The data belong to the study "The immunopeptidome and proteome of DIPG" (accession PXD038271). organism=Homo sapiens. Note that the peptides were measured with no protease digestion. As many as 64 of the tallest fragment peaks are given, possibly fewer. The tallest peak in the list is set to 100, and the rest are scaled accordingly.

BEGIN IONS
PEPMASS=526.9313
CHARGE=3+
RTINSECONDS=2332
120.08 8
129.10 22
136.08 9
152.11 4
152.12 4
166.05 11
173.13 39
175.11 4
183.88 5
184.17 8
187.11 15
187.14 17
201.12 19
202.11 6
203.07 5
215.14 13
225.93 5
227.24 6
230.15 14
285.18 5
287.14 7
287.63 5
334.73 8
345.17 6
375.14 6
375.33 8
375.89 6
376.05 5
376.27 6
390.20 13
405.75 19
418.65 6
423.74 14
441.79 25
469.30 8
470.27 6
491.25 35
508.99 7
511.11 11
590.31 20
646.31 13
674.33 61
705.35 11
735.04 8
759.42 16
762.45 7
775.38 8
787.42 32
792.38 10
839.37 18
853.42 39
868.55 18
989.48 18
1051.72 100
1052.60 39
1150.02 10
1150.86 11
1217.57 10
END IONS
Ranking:
1) LRMESGLSDVTKDQ (99%)
Theoretical neutral mass: 1577.7719 Da
Intensity explained: 27%
Backbone bonds with an ion: 7 of 13
Stretches of unproven order: L1-M3, E4-G6, K12-Q14
Ions assigned: 390.20 -> y3, 491.25 -> y4, 590.31 -> y5, 705.35 -> y6, 792.38 -> y7, 201.12 -> b3^2, 674.33 -> b6, 787.42 -> b7, 989.48 -> b9, 759.42 -> a7